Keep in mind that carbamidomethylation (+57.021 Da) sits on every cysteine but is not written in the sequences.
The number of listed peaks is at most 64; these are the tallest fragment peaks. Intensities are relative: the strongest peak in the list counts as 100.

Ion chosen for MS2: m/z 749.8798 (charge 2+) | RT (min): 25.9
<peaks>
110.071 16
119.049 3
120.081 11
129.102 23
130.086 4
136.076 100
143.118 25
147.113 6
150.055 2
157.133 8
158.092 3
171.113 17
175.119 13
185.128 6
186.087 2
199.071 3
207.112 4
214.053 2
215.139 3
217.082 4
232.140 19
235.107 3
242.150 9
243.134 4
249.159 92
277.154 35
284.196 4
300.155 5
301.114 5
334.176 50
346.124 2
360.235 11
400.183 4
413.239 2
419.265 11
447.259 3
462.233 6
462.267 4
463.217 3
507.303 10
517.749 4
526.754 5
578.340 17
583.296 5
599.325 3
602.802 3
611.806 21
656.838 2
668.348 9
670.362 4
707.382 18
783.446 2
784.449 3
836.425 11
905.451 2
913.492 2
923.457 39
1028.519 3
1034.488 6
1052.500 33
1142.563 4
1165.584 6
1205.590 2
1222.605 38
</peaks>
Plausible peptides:
- YLGLESEEAFKGR	very high
Mods: none; Precursor error: -0.9 ppm; Share of listed intensity explained: 83%; Bonds covered: 12 of 12; Residues whose order the peaks leave open: none
Ion assignments: 120.081 is Imm-F, 136.076 is Imm-Y, 143.118 is internal-LG-CO, 158.092 is y1-NH3, 171.113 is internal-LG, 175.119 is y1, 199.071 is internal-ES-H2O, 215.139 is internal-LE-CO, 217.082 is internal-ES, 232.140 is y2, 243.134 is internal-LE, 249.159 is a2, 277.154 is b2, 284.196 is internal-LGL, 300.155 is internal-GLE, 334.176 is b3, 346.124 is internal-ESE, 360.235 is y3, 413.239 is internal-LGLE, 419.265 is a4, 447.259 is b4, 462.233 is y8²⁺, 507.303 is y4, 517.749 is y9-H2O²⁺, 526.754 is y9²⁺, 578.340 is y5, 583.296 is y10²⁺, 602.802 is y11-H2O²⁺, 611.806 is y11²⁺, 668.348 is y12²⁺, 707.382 is y6, 836.425 is y7, 905.451 is y8-H2O, 923.457 is y8, 1034.488 is y9-H2O, 1052.500 is y9, 1165.584 is y10, 1222.605 is y11
Probably mixed in: ALGLNDELAHSSIR (2+, m/z 748.40): 185.128 is b2, 242.150 is b3, 462.267 is y4, 599.325 is y5, 670.362 is y6, 783.446 is y7

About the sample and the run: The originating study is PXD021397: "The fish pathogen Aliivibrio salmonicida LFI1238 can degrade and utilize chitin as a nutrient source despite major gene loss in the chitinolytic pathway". Species sampled: Aliivibrio salmonicida LFI1238. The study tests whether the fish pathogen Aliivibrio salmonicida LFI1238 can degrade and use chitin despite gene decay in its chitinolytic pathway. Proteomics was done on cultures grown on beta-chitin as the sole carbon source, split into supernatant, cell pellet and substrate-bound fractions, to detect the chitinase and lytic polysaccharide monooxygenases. Sample details: strain: LFI1238; medium: minimal medium with 1% beta-chitin as sole carbon source; time: mid-exponential phase. Proteins were digested with trypsin. The fragmentation method was HCD, and the measurements were made on Q Exactive.